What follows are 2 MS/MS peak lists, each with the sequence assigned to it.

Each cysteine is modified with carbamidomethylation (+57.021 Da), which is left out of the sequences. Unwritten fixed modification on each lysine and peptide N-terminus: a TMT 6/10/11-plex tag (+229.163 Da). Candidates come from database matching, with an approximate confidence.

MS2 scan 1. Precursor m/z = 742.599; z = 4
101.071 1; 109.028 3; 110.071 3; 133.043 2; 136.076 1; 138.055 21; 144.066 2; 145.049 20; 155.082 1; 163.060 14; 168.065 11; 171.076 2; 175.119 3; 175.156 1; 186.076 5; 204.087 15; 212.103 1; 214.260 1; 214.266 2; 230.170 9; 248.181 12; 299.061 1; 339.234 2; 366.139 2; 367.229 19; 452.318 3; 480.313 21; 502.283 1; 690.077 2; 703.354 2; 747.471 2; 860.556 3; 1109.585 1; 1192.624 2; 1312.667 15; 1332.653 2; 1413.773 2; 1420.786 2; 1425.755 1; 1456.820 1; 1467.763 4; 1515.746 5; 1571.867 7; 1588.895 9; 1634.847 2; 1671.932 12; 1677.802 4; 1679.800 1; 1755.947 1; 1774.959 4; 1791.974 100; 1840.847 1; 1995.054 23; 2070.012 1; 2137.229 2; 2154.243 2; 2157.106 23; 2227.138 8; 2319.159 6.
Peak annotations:
y1	175.12
y10	1109.59
b1	367.23
b2	480.31
b5	747.47
b6	860.56
a1	339.23
a2	452.32
ox HexNAc fragment	138.06
ox HexNAc fragment	144.07
ox HexNAc-2H2O	168.07
ox HexNAc-H2O	186.08
ox HexNAc	204.09
ox HexHexNAc	366.14
Y0	1588.90
Y1	1791.97
Y2	1995.05
Y3	2157.11
Y4	2319.16
int(PG)	155.08
imm(H)	110.07
intact tag	230.17
Likeliest peptide: HIPGLIHN[+1378.4757]MTAR - 90%

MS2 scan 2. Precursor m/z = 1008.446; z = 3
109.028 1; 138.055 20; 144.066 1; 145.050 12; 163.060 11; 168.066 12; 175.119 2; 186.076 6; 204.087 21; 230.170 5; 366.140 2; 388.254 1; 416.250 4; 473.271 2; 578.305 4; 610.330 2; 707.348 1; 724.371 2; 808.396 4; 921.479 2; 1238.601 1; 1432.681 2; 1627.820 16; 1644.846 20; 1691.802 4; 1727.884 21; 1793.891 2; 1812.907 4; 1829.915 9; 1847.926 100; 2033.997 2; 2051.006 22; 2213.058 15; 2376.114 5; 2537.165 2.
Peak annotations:
y1	175.12
y4	578.31
y5	707.35
y6	808.40
y7	921.48
b1	416.25
b2	473.27
b3	610.33
b4	724.37
a1	388.25
ox HexNAc fragment	138.06
ox HexNAc fragment	144.07
ox HexNAc-2H2O	168.07
ox HexNAc-H2O	186.08
ox HexNAc	204.09
ox HexHexNAc	366.14
Y0	1644.85
Y1	1847.93
Y2	2051.01
Y3	2213.06
Y5	2537.17
intact tag	230.17
Likeliest peptide: WGHN[+1378.4757]ITEFQQR - 90%

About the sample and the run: Sample source (organism): Homo sapiens. The sample: material: esophageal biopsy; multiplexed: Barrett's esophagus, paired adjacent normal and non-Barrett's control biopsies. Cleaved with trypsin. Instrument: Q Exactive HF-X. The peak lists were processed by MaxQuant, which moves fragments of known charge to their 1+ m/z.